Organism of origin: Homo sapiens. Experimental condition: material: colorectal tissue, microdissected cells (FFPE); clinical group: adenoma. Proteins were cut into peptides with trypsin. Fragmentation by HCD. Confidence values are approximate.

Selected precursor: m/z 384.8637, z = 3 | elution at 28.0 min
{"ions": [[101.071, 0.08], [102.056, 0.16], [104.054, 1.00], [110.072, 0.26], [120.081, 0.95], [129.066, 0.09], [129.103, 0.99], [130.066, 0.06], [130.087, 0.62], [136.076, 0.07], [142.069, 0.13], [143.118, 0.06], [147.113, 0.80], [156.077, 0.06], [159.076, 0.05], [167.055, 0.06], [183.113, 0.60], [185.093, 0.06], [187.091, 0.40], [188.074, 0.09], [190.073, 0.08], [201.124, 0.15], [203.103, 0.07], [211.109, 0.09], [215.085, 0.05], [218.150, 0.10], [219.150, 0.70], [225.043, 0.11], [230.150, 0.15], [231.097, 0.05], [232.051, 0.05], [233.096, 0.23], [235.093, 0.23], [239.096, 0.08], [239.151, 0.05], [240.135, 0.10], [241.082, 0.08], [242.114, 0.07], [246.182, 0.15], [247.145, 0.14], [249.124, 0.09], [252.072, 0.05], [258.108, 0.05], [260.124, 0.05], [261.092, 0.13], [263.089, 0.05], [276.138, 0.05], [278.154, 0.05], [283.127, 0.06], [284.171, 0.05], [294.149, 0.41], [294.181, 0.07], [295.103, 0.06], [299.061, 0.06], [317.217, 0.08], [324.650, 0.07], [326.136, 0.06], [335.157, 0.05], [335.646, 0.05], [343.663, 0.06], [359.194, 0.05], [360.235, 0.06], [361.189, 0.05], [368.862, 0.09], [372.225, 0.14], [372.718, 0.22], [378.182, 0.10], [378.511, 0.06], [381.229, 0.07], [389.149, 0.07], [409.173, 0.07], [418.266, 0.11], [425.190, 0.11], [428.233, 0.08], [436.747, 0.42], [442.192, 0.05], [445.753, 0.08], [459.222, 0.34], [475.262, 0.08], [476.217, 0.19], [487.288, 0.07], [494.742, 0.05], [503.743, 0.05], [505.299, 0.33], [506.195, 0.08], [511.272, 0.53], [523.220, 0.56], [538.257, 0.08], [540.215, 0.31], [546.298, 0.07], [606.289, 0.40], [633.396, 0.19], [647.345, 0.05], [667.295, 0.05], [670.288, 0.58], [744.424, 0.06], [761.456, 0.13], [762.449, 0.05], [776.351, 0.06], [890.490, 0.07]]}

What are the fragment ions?
| m/z | ion |
|---|---|
| 104.05 | imm. M |
| 129.10 | y1-H2O |
| 147.11 | y1 |
| 130.09 | y1-NH3 |
| 511.27 | y9²⁺ |
| 436.75 | y8-H2O²⁺ |
| 505.30 | y5 |
| 235.09 | a2 |
| 372.72 | y7-NH3²⁺ |
| 633.40 | y6 |
| 102.06 | imm. E |
| 246.18 | y2 |
| 201.12 | y4-NH3²⁺ |
| 372.23 | y7-H2O²⁺ |
| 761.46 | y7 |
| 418.27 | y4 |
| 445.75 | y8²⁺ |
| 101.07 | imm. Q |
| 317.22 | y3 |
| 389.15 | internal MEQ |
| 487.29 | y5-H2O |
| 242.11 | internal STA-H2O |
| 324.65 | b5²⁺ |
| 890.49 | y8 |
| 381.23 | y7²⁺ |
| 744.42 | y7-NH3 |
| 359.19 | internal STAV |
| 263.09 | b2 |
| 503.74 | b9²⁺ |
| 260.12 | internal STA |

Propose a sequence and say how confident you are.
MMEQKSTAVK
How sure: 99%